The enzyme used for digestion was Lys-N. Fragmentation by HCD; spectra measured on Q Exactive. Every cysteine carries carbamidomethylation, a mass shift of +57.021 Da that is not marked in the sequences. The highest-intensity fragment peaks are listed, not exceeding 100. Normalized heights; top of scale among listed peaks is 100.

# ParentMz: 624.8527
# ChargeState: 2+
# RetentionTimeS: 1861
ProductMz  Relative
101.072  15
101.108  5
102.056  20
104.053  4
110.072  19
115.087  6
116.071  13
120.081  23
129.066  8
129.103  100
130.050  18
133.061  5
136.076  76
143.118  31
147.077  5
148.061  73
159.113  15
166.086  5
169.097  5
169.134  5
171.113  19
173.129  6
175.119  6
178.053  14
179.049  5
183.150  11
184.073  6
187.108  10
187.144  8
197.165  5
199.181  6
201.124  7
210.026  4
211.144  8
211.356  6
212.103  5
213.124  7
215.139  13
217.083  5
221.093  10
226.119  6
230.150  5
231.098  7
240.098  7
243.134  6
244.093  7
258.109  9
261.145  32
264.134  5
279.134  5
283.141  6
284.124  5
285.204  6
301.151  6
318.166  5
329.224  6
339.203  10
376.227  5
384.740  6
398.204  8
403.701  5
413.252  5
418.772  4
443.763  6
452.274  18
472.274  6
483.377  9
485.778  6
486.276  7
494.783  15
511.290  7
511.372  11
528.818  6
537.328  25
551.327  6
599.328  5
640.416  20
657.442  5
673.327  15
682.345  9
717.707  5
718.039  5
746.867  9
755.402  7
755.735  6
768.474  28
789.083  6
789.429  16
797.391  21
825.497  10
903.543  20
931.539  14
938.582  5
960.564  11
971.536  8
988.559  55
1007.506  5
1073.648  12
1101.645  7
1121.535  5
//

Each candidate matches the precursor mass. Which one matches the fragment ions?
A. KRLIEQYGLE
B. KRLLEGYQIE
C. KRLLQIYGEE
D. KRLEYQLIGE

A. Matched b and y fragment ions: 13 for A, 9 for B, 5 for C and 6 for D.

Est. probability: 0.99
Fragment ions: y1 148.061; y2 261.145; y3 318.166; b2 285.204; b4 511.372; b5 640.416; b6 768.474; b6++ 384.740; b7 931.539; b8 988.559; b8++ 494.783; b9 1101.645; b9++ 551.327; y1-H2O 130.050; y2-H2O 243.134; b6-NH3++ 376.227; b8-NH3 971.536; b8-H2O++ 485.778; a1 101.108; a4 483.377; a7 903.543; a8 960.564; a9 1073.648; immonium Q 101.072; immonium E 102.056; immonium Y 136.076; b8-H2O++ isotope 486.276